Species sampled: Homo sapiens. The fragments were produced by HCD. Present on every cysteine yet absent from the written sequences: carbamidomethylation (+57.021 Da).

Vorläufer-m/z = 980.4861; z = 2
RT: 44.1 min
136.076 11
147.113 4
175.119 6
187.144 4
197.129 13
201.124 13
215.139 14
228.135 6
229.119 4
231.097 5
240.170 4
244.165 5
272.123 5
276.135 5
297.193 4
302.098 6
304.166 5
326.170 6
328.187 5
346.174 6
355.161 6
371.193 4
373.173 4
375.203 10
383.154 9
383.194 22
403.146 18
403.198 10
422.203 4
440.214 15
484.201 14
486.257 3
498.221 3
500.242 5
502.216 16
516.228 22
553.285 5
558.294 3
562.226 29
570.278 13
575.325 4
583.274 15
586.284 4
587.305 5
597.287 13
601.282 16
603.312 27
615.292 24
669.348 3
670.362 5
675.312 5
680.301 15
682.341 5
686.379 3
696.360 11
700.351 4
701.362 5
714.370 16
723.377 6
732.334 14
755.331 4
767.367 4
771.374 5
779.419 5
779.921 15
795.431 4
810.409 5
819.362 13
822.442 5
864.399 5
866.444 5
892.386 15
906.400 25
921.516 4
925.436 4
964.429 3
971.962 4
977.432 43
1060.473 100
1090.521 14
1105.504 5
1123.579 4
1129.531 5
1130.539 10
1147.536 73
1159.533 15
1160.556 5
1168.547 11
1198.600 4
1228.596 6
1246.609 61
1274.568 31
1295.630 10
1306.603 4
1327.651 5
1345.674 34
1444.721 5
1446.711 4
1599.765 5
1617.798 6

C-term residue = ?
Phenylalanine, F.

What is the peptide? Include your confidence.
ITEGDVVVGIASSGLHSN[Deamidated]GF
How sure: confident

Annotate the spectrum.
[(187.144, "a2"), (197.129, "b2-H2O"), (215.139, "b2"), (231.097, "int. TE"), (272.123, "int. GDV"), (302.098, "int. EGD"), (326.170, "b3-H2O"), (371.193, "int. GDVV"), (383.194, "b4-H2O"), (403.146, "int. TEGD"), (498.221, "b5-H2O"), (516.228, "b5"), (562.226, "y5"), (587.305, "a6"), (597.287, "b6-H2O"), (615.292, "b6"), (675.312, "y6"), (696.360, "b7-H2O"), (714.370, "b7"), (732.334, "y7"), (771.374, "y16-H2O(2+)"), (795.431, "b8-H2O"), (819.362, "y8"), (864.399, "y18-H2O(2+)"), (906.400, "y9"), (971.962, "p-NH3(2+)"), (977.432, "y10"), (1090.521, "y11"), (1123.579, "b12-H2O"), (1129.531, "y12-H2O"), (1147.536, "y12"), (1228.596, "y13-H2O"), (1246.609, "y13"), (1327.651, "y14-H2O"), (1345.674, "y14"), (1444.721, "y15"), (1599.765, "y17-NH3")]